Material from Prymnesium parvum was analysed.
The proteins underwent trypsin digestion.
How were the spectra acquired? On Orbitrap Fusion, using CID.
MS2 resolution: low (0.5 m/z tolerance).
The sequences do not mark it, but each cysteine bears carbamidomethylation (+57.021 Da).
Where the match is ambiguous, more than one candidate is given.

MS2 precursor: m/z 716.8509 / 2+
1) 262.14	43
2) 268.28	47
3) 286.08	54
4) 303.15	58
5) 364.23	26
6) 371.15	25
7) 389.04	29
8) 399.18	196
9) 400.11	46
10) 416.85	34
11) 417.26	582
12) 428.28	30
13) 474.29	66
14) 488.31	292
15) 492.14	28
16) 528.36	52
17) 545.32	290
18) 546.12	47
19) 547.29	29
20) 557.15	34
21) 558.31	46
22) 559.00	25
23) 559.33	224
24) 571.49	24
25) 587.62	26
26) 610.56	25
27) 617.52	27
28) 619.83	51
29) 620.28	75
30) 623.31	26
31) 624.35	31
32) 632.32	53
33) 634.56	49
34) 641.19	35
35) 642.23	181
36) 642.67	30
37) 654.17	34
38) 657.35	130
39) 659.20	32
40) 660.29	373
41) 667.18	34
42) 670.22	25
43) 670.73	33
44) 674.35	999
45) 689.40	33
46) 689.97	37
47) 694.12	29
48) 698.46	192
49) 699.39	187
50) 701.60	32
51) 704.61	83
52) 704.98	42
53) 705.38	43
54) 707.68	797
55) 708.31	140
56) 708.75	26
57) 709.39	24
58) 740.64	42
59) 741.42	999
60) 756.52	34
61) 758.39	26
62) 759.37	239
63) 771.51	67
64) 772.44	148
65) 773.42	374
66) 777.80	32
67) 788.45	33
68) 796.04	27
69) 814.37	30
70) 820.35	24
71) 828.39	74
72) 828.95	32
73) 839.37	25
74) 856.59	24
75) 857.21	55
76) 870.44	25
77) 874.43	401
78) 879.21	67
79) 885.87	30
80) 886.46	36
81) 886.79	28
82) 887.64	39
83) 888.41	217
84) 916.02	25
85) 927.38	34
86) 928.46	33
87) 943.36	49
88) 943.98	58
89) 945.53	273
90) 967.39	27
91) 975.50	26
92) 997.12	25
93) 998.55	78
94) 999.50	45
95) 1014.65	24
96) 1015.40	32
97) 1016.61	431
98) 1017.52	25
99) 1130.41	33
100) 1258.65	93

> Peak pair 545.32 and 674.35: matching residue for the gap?
Here the gap is 129.03, a match for glutamate (E) with its residue mass of 129.04.

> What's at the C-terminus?
Arginine [R].

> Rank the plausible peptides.
1. [Acetyl]-SSSIAATVEQNQR [high, 99%]

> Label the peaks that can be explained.
674.35: y5, 741.42: b8-H2O, 707.68: precursor-H2O^2, 417.26: y3 or b4, 1016.61: y9, 874.43: y7, 773.42: y6, 660.29: b7, 488.31: b5, 545.32: y4, 945.53: y8, 759.37: b8, 559.33: b6, 888.41: b9, 399.18: b4-H2O, 642.23: b7-H2O, 657.35: y5-NH3, 1258.65: b12, 303.15: y2, 546.12: y4 isotope, 400.11: b4-H2O isotope, 1017.52: y9 isotope, 870.44: b9-H2O

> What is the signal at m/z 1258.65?
m/z 1258.65 is labelled b12, which refers to the first 12 residues (SSSIAATVEQNQ), charge 1+.

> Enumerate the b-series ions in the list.
b5, b6, b7, b8, b9 and b12.

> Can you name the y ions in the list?
y2, y4, y5, y6, y7, y8 and y9.

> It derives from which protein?
Small ribosomal subunit protein uS17 (AB1Y20_013317, A0AB34IKV7), residues 2 to 14.